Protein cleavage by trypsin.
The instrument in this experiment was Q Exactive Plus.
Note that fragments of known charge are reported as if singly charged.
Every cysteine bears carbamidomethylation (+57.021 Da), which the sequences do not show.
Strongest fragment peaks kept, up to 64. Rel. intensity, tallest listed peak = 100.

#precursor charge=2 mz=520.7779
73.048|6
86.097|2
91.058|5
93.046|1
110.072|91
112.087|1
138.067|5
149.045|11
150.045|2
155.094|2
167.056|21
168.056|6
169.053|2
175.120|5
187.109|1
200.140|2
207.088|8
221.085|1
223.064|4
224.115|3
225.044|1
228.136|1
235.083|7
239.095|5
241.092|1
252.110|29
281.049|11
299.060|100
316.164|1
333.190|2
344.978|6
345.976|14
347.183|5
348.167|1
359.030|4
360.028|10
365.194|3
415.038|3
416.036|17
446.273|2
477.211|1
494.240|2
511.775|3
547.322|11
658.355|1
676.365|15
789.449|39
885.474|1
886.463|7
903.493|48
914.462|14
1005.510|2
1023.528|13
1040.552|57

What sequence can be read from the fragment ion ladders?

The neutral mass of the precursor (m/z 520.7779, 2+) is 1039.541 Da.

y ladder from the C-terminus, baseline water + proton = 19.018:
y1 175.120: +156.102 = R
y3 333.190: +158.070 = a gap that could be A + S, or G + T
y4 446.273: +113.083 = L/I
y5 547.322: +101.049 = T
y6 676.365: +129.043 = E
y7 789.449: +113.084 = L/I
y8 903.493: +114.044 = N
What is left from the last y ion to MH+: 137.06 = H

b series, read from the N-terminus, beginning at a proton (1.007):
b2 252.110: +251.103 = a gap that could be H + N
b3 365.194: +113.084 = L/I
b4 494.240: +129.046 = E

Together the steps give HNLETL<158.070>R, with each open stretch written as its mass. L is written for L/I.

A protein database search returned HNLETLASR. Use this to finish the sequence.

AS weighs 158.069, for the gap of 158.070.
The peptide's calculated mass is 1039.541 Da.

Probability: 99%
Assigned peaks:
86.097,Imm-L/I
110.072,Imm-H
112.087,Imm-R-NH3
175.120,y_1
200.140,int. NL-CO
224.115,a_2
228.136,int. NL
235.083,b_2-NH3
252.110,b_2
316.164,y_3-NH3
333.190,y_3
347.183,b_3-H2O
348.167,b_3-NH3
365.194,b_3
446.273,y_4
477.211,b_4-NH3
494.240,b_4
511.775,precursor-H2O++
547.322,y_5
658.355,y_6-H2O
676.365,y_6
789.449,y_7
885.474,y_8-H2O
886.463,y_8-NH3
903.493,y_8
1040.552,precursor